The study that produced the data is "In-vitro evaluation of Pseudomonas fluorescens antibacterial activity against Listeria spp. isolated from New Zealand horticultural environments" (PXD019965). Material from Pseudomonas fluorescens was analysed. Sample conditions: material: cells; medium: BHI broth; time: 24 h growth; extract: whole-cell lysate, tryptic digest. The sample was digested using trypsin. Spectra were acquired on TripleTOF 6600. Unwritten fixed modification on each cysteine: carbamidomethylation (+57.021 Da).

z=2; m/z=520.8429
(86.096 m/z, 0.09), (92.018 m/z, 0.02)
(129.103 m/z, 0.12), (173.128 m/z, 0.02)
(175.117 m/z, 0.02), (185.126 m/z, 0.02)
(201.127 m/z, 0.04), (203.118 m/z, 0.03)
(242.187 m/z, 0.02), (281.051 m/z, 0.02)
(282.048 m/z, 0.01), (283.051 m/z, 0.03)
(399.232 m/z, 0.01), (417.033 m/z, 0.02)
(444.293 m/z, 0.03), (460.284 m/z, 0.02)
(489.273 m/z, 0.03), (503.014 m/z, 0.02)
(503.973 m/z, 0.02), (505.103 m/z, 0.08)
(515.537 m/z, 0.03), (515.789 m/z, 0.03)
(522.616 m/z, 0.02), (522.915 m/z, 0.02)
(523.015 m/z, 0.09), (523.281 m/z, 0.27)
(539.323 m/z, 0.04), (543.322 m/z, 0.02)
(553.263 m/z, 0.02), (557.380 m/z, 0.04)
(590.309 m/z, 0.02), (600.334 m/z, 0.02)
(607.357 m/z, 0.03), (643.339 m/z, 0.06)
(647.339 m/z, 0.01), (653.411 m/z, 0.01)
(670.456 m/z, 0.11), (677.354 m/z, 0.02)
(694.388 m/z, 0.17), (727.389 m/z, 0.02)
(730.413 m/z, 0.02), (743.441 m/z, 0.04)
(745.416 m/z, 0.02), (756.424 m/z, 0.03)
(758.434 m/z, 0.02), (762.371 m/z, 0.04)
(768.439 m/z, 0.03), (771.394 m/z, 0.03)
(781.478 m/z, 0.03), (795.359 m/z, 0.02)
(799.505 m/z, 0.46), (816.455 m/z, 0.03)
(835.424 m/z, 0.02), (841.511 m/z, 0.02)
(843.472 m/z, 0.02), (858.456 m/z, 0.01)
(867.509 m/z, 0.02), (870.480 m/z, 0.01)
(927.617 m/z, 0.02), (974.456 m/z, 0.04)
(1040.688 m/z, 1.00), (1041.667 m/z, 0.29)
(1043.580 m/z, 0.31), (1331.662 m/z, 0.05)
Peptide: IKELIVLGR
Probability: 99%
Precursor mass error: -4.0 ppm
Bond coverage: 6 of 8
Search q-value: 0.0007
From protein: RNA polymerase sigma factor RpoD (rpoD, C3K341)
Organism: Pseudomonas fluorescens
Measured neutral mass: 1039.671 Da
Order not shown by the fragments: V6-G8
Assignments:
(86.096 m/z, 0.09) = imm(L/I), (92.018 m/z, 0.02) = ?
(129.103 m/z, 0.12) = ?, (173.128 m/z, 0.02) = ?
(175.117 m/z, 0.02) = y1, (185.126 m/z, 0.02) = ?
(201.127 m/z, 0.04) = ?, (203.118 m/z, 0.03) = ?
(242.187 m/z, 0.02) = b2, (281.051 m/z, 0.02) = ?
(282.048 m/z, 0.01) = ?, (283.051 m/z, 0.03) = ?
(399.232 m/z, 0.01) = ?, (417.033 m/z, 0.02) = ?
(444.293 m/z, 0.03) = y4, (460.284 m/z, 0.02) = ?
(489.273 m/z, 0.03) = ?, (503.014 m/z, 0.02) = ?
(503.973 m/z, 0.02) = ?, (505.103 m/z, 0.08) = ?
(515.537 m/z, 0.03) = ?, (515.789 m/z, 0.03) = ?
(522.616 m/z, 0.02) = ?, (522.915 m/z, 0.02) = ?
(523.015 m/z, 0.09) = ?, (523.281 m/z, 0.27) = ?
(539.323 m/z, 0.04) = ?, (543.322 m/z, 0.02) = ?
(553.263 m/z, 0.02) = ?, (557.380 m/z, 0.04) = y5
(590.309 m/z, 0.02) = ?, (600.334 m/z, 0.02) = ?
(607.357 m/z, 0.03) = ?, (643.339 m/z, 0.06) = ?
(647.339 m/z, 0.01) = ?, (653.411 m/z, 0.01) = ?
(670.456 m/z, 0.11) = y6, (677.354 m/z, 0.02) = ?
(694.388 m/z, 0.17) = ?, (727.389 m/z, 0.02) = ?
(730.413 m/z, 0.02) = ?, (743.441 m/z, 0.04) = ?
(745.416 m/z, 0.02) = ?, (756.424 m/z, 0.03) = ?
(758.434 m/z, 0.02) = ?, (762.371 m/z, 0.04) = ?
(768.439 m/z, 0.03) = ?, (771.394 m/z, 0.03) = ?
(781.478 m/z, 0.03) = y7-H2O, (795.359 m/z, 0.02) = ?
(799.505 m/z, 0.46) = y7, (816.455 m/z, 0.03) = ?
(835.424 m/z, 0.02) = ?, (841.511 m/z, 0.02) = ?
(843.472 m/z, 0.02) = ?, (858.456 m/z, 0.01) = ?
(867.509 m/z, 0.02) = ?, (870.480 m/z, 0.01) = ?
(927.617 m/z, 0.02) = y8, (974.456 m/z, 0.04) = ?
(1040.688 m/z, 1.00) = precursor, (1041.667 m/z, 0.29) = ?
(1043.580 m/z, 0.31) = ?, (1331.662 m/z, 0.05) = ?